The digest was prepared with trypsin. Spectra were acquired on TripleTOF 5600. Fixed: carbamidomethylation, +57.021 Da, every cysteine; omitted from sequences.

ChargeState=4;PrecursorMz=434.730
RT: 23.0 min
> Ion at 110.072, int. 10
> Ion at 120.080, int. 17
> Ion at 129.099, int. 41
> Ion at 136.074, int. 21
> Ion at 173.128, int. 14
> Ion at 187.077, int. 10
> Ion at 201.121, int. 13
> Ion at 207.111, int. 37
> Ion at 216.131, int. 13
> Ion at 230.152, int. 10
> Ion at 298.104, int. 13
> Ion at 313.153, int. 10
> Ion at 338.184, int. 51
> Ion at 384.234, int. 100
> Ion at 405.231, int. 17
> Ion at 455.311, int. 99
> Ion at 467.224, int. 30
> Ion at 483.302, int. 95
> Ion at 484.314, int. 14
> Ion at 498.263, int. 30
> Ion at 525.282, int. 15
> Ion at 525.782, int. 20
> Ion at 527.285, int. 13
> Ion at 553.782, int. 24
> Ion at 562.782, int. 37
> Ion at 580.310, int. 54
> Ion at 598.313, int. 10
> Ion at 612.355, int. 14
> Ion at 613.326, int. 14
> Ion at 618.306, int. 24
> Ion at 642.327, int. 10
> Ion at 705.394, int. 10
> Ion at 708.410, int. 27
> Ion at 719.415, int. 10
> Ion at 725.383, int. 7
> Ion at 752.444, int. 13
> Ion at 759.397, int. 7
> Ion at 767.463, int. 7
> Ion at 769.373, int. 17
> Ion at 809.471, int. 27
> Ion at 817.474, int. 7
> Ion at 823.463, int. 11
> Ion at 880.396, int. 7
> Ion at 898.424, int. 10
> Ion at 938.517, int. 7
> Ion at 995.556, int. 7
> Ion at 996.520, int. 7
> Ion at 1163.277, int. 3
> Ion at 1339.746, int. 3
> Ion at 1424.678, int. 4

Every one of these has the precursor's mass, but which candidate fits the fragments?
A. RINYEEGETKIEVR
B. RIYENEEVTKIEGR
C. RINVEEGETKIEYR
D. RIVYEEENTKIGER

C (RINVEEGETKIEYR). The counts of b and y ions that match are 1 for A, 0 for B, 10 for C and 0 for D.

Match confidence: confident
Interpreted peaks:
384.234	b3
455.311	a4
483.302	b4
580.310	y4
338.184	y2
562.782	y9^2
498.263	y8^2
467.224	y3
708.410	y5
553.782	y9-H2O^2
618.306	y10-H2O^2
136.074	immonium Y
405.231	y6^2
612.355	b5
230.152	internal TK